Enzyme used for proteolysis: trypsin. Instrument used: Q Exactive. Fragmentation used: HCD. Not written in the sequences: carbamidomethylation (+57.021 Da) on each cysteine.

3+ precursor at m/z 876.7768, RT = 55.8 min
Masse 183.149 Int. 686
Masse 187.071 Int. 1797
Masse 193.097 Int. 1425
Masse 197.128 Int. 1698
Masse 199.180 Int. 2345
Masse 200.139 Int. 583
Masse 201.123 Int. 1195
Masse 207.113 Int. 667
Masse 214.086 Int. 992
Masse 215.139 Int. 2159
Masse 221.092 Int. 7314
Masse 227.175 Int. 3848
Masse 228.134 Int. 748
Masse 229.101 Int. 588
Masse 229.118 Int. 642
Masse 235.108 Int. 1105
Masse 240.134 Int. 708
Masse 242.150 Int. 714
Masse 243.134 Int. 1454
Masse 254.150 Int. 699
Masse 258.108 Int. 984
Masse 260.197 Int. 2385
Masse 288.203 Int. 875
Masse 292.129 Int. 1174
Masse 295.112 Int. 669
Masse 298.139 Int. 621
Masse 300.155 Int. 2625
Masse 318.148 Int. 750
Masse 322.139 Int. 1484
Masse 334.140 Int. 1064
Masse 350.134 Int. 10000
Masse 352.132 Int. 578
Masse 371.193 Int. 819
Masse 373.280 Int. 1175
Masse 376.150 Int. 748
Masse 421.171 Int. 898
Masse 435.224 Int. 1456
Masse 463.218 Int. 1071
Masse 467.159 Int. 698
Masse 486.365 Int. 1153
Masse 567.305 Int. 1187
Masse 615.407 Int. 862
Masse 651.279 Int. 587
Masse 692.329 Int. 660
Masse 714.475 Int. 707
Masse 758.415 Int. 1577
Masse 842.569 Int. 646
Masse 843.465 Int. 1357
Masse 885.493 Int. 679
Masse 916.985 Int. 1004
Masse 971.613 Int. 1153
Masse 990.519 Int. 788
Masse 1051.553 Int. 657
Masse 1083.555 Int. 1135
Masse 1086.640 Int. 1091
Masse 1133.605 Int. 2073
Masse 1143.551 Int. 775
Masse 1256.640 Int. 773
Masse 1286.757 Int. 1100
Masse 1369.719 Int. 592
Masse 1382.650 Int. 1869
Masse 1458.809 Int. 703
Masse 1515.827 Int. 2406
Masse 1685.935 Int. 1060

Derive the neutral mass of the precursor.
Applying (m/z − 1.00728) × 3 yields 2627.309 Da.

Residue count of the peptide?
It has 24 residues.

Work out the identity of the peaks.
187.071,internal-GE
193.097,a2
199.180,internal-LL-CO
201.123,internal-SL
215.139,internal-EI-CO
221.092,b2
227.175,internal-LL
228.134,internal-GLG
229.118,internal-LD
243.134,internal-EI
260.197,y2
295.112,internal-FM[Oxidation]
300.155,internal-GEI
318.148,internal-M[Oxidation]GL
322.139,a3
334.140,internal-ADF
350.134,b3
352.132,internal-FM[Oxidation]G
371.193,internal-GEIA
373.280,y3
435.224,a4
463.218,b4
467.159,internal-DFM[Oxidation]G
486.365,y4
615.407,y5
714.475,y6
758.415,y14++
842.569,y7
843.465,y16++
916.985,y17++
971.613,y8
990.519,y18++
1051.553,y20-CH4SO++
1083.555,y20++
1086.640,y9
1286.757,y11
1458.809,y13
1515.827,y14
1685.935,y16

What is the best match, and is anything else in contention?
{"YGEIADFM[Oxidation]GLGGDSLDEKVELLIK": "99%"}

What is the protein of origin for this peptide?
Alcohol dehydrogenase, iron-dependent (adhE, C7GES6), residues 303 to 326.

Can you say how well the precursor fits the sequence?
The calculated value is m/z 876.7753, and the resulting error is +1.7 ppm.

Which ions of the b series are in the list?
b2, b3 and b4.

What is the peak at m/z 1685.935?
m/z 1685.935 is due to y16, that is, the last 16 residues (GLGGDSLDEKVELLIK), charge 1+.